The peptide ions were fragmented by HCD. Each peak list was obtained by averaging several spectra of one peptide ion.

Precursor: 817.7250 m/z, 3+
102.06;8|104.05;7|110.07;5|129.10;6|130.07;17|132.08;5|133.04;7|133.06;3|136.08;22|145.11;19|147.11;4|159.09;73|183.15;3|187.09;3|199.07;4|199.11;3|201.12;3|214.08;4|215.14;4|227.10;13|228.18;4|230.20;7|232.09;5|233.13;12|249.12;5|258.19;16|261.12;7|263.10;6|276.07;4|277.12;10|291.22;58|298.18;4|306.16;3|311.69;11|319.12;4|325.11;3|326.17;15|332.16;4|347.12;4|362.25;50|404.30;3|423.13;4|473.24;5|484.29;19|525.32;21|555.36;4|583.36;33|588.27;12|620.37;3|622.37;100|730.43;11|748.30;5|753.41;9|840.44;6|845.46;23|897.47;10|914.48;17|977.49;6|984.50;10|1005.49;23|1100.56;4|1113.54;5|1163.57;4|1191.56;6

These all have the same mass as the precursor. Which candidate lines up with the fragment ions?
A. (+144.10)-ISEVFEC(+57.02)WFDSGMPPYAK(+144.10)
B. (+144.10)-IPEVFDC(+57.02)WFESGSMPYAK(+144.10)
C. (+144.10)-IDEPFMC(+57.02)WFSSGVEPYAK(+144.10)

(+144.10)-IPEVFDC(+57.02)WFESGSMPYAK(+144.10) (B).

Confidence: confident, 99%
Assigned peaks:
imm E: 102.06
imm M: 104.05
imm C(cam): 133.04
imm Y: 136.08
tag ion: 145.11
imm W: 159.09
int(PE-CO): 199.11
int(SGS-H2O): 214.08
int(PE): 227.10
a1: 230.20
int(SGS): 232.09
int(PY-CO): 233.13
int(FE-CO): 249.12
b1: 258.19
int(PY): 261.12
int(FD): 263.10
int(DC(+57.02)): 276.07
int(FE): 277.12
y1: 291.22
y4(2+): 311.69
int(C(+57.02)W-CO): 319.12
int(PEV): 326.17
int(PYA): 332.16
int(C(+57.02)W): 347.12
y2: 362.25
int(FDC(+57.02)): 423.13
int(PEVF): 473.24
b3: 484.29
y3: 525.32
a4: 555.36
b4: 583.36
int(PEVFD): 588.27
y4: 622.37
b5: 730.43
int(PEVFDC(+57.02)): 748.30
y5: 753.41
y6: 840.44
b6: 845.46
y7: 897.47
a7: 977.49
y8: 984.50
b7: 1005.49
y9: 1113.54
a8: 1163.57
b8: 1191.56